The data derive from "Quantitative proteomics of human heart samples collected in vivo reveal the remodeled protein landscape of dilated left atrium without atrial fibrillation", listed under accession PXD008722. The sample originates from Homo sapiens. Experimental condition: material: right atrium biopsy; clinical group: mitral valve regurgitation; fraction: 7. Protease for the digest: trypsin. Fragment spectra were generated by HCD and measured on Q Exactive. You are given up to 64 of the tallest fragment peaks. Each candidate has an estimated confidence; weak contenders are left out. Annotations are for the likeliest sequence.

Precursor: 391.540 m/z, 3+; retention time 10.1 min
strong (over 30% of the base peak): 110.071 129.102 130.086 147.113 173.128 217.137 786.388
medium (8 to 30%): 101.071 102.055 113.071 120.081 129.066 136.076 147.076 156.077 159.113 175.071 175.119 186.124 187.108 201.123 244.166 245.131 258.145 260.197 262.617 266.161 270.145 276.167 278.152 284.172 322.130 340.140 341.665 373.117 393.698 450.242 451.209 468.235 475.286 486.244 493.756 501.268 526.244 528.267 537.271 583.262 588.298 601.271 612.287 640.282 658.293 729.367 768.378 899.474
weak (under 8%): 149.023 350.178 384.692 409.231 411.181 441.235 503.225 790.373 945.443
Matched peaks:
147.113,y1
129.102,y1-H2O
786.388,y6
130.086,y1-NH3
173.128,internal SL-CO
110.071,Imm-H
159.113,a2
601.271,y4
537.271,y9^2
768.378,y6-H2O
147.076,internal SS-CO
284.172,y2
186.124,internal GK
393.698,y6^2
468.235,y3-H2O
493.756,y8^2
899.474,y7
175.071,internal SS
450.242,y7^2
486.244,y3
340.140,internal W(+15.99)H
187.108,b2
266.161,y2-H2O
528.267,y9-H2O^2
583.262,y4-H2O
201.123,internal SL
258.145,internal SLG
729.367,y5
384.692,y6-H2O^2
441.235,y7-H2O^2
503.225,internal GKDW(+15.99)
Call: VSSLGKDW(+15.99)HK (90%)
Elemental formula: C52H81N15O16
Cleavages seen: 9 of 9
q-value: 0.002
Source protein: Cysteine-rich protein 2 (CRIP2, P52943)
Protein's organism: Homo sapiens
Neutral mass: 1171.598 Da